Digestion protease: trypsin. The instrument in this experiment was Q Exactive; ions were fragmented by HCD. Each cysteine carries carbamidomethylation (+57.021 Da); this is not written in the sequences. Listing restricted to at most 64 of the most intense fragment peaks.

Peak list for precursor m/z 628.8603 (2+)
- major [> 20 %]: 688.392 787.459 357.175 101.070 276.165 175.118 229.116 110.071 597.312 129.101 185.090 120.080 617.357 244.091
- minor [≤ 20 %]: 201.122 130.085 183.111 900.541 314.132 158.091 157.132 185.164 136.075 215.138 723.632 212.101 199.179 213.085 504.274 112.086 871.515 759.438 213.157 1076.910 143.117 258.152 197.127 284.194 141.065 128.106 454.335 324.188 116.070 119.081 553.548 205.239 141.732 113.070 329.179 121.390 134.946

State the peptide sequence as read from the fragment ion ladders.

Precursor record: m/z 628.8603 | charge 2+ | neutral mass 1255.706 Da.

y ions: C-terminus first, starting mass water plus a proton (19.018):
y1 175.118: +156.100 = R
y2 276.165: +101.047 = T
y4 504.274: +228.109 = tentatively D + L/I, or E + V, or M + P, order unknown
y5 617.357: +113.083 = L/I
y6 688.392: +71.035 = A
y7 787.459: +99.067 = V
y8 900.541: +113.082 = L/I
Remaining mass between the last y ion and MH+: 356.17 = an unresolved gap

b series read N-terminus first; origin at a proton (1.007):
b2 229.116: +228.109 = tentatively D + L/I, or E + V, or M + P, order unknown
b3 357.175: +128.059 = Q

Together the steps give [gap 228.109]QLVAL[gap 228.109]TR, with each open stretch written as its mass. I and L are not distinguished.

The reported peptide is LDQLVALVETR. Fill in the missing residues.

- LD: calculated 228.111, observed 228.109
- VE: calculated 228.111, observed 228.109
Peptide mass: 1255.714 Da (calculated).

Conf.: 0.99
Fragment assignments: 688.392 -> y(6)+; 787.459 -> y(7)+; 357.175 -> b(3)+; 101.070 -> imm. Q; 276.165 -> y(2)+; 175.118 -> y(1)+; 229.116 -> b(2)+; 617.357 -> y(5)+; 244.091 -> internal DQ; 201.122 -> a(2)+; 900.541 -> y(8)+; 158.091 -> y(1)-NH3+; 185.164 -> internal LV-CO; 504.274 -> y(4)+; 112.086 -> imm. R-NH3; 213.157 -> internal LV; 258.152 -> y(2)-H2O+; 284.194 -> internal LVA; 329.179 -> a(3)+